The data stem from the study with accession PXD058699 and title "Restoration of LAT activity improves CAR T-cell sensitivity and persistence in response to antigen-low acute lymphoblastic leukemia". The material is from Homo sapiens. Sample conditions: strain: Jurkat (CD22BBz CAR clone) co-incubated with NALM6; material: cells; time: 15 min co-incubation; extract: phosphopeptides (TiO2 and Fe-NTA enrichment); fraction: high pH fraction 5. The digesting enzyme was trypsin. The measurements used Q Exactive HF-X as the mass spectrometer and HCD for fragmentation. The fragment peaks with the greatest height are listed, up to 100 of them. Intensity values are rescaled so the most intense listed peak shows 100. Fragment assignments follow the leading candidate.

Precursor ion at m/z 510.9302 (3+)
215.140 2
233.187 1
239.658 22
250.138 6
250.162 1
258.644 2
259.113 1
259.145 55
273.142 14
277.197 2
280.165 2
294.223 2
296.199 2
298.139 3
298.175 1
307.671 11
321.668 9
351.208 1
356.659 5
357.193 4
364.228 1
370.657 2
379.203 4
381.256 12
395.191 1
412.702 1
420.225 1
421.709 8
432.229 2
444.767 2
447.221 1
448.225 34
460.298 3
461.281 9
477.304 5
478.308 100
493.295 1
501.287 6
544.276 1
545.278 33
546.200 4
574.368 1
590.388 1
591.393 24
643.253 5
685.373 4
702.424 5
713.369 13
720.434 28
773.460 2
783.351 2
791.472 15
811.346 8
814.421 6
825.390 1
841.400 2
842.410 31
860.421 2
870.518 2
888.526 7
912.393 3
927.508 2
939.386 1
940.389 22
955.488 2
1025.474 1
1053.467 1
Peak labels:
m/z 294.223: y2 +LR[+6.0201]
m/z 381.256: y3 +S
m/z 478.308: y4 +P
m/z 239.658: y4²⁺
m/z 591.393: y5 +L
m/z 296.199: y5²⁺
m/z 720.434: y6 +E
m/z 791.472: y7 +A
m/z 888.526: y8 +P
m/z 444.767: y8²⁺
m/z 493.295: y9²⁺ +P
m/z 250.162: b2 +R[+6.0201]S
m/z 379.203: b3 +E
m/z 546.200: b4 +S[+79.9663]
m/z 643.253: b5 +P
m/z 370.657: b6²⁺ +P
m/z 811.346: b7 +A
m/z 940.389: b8 +E
m/z 1053.467: b9 +L
m/z 277.197: y2-NH3
m/z 364.228: y3-NH3
m/z 460.298: y4-H2O
m/z 461.281: y4-NH3
m/z 574.368: y5-NH3
m/z 702.424: y6-H2O
m/z 773.460: y7-H2O
m/z 870.518: y8-H2O
m/z 448.225: b4-H3PO4
m/z 545.278: b5-H3PO4
m/z 273.142: b5-H3PO4²⁺
m/z 321.668: b6-H3PO4²⁺
m/z 713.369: b7-H3PO4
m/z 842.410: b8-H3PO4
m/z 421.709: b8-H3PO4²⁺
m/z 955.488: b9-H3PO4
m/z 351.208: a3
m/z 783.351: a7
m/z 912.393: a8
m/z 1025.474: a9
m/z 280.165: internal LPS-H2O
m/z 298.139: internal PAE
m/z 298.175: internal LPS
m/z 395.191: internal PPAE
Match: R[+6.0201]SES[+79.9663]PPAELPSLR[+6.0201], 99%
Mods: a heavy SILAC label on R1, phosphorylation on S4 and a heavy SILAC label on R13; Elemental formula: C49[13C]12H104N19O24P; Monoisotopic mass: 1529.7642 Da; Mass error: +3.0 ppm; Bond coverage: 10 of 12; From protein: E3 ubiquitin-protein ligase TRIP12 (TRIP12, Q14669); Protein's organism: Homo sapiens; Order not fixed by the main ion series: R1-S2, L12-R13